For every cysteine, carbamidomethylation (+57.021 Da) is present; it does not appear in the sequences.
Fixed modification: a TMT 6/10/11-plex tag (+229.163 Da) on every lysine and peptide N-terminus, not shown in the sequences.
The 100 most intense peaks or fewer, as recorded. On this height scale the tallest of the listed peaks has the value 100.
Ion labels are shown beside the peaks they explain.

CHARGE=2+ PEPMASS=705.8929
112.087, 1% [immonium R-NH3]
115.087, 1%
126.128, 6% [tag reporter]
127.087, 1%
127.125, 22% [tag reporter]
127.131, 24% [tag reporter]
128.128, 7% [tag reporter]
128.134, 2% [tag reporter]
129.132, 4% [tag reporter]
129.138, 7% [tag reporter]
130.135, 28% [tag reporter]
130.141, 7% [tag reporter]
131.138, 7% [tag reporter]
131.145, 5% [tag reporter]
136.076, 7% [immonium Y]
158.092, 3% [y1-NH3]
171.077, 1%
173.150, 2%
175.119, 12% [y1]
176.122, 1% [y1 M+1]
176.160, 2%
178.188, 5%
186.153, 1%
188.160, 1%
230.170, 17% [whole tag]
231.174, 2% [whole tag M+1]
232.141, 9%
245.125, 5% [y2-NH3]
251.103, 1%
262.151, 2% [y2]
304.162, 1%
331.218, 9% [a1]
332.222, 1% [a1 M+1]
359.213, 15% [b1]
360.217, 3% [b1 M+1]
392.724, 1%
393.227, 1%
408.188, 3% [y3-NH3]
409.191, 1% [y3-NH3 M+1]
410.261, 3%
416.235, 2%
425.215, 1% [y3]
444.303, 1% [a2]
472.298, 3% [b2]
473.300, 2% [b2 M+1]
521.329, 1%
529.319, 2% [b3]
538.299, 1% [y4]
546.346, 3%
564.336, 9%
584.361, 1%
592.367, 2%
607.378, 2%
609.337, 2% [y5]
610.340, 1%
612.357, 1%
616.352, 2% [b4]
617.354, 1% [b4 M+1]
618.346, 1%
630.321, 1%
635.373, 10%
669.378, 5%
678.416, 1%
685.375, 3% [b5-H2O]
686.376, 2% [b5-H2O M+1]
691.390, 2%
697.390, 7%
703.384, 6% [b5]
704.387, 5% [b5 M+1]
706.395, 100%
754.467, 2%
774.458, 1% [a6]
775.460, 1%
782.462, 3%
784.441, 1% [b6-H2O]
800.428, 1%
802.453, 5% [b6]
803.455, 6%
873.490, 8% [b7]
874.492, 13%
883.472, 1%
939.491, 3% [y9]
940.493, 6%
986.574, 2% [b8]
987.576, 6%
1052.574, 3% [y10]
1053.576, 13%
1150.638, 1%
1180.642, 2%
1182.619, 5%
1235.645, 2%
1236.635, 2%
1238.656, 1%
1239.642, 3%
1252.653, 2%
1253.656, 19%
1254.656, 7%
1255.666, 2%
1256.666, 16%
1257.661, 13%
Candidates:
  ELGSSVALYSR (confident, 99%)
PTMs: only the fixed ones | Elemental formula: C59[13C]4H104N15[15N]O20 | Calculated mass: 1409.7717 Da | Precursor mass error: -0.3 ppm | Backbone bonds with an ion: 10 of 10 | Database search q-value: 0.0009 | Source protein: Heat shock protein 75 kDa, mitochondrial (TRAP1, Q12931) | Species: Homo sapiens

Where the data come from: Derived from Homo sapiens. For digestion, trypsin was used. Mass spectrometer Q Exactive, fragmentation HCD.